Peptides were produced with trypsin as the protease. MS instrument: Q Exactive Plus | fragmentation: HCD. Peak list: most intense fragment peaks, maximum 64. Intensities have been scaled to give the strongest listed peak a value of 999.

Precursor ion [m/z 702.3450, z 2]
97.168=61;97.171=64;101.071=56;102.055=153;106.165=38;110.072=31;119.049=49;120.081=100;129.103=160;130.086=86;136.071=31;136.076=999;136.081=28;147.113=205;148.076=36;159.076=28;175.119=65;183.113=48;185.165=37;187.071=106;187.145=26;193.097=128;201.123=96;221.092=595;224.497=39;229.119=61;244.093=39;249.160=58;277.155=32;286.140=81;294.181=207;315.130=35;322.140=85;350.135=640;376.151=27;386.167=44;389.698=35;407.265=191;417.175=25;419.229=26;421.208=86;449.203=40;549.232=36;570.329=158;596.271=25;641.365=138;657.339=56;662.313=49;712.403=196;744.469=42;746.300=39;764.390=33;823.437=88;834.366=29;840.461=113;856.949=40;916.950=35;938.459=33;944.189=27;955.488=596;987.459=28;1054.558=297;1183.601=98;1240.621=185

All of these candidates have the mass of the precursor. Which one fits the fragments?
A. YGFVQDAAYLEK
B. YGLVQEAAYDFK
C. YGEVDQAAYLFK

Answer: C, YGEVDQAAYLFK.

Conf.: 0.99
Labelled peaks: {"136.076": "imm(Y)", "350.135": "b3", "955.488": "y8", "221.092": "b2", "1054.558": "y9", "294.181": "y2", "147.113": "y1", "712.403": "y6", "407.265": "y3", "1240.621": "y11", "129.103": "y1-18", "570.329": "y4", "102.055": "imm(E)", "641.365": "y5", "193.097": "a2", "840.461": "y7", "187.071": "GE internal", "120.081": "imm(F)", "1183.601": "y10", "201.123": "EV-28 internal", "823.437": "y7-17", "421.208": "a4", "130.086": "y1-17", "322.140": "a3", "286.140": "GEV internal", "229.119": "EV internal", "101.071": "imm(Q)", "386.167": "DQAA internal", "449.203": "b4", "244.093": "DQ internal", "746.300": "b7-17", "315.130": "DQA internal", "938.459": "y8-17", "277.155": "y2-17", "834.366": "b8", "159.076": "GE-28 internal", "419.229": "AAYL internal"}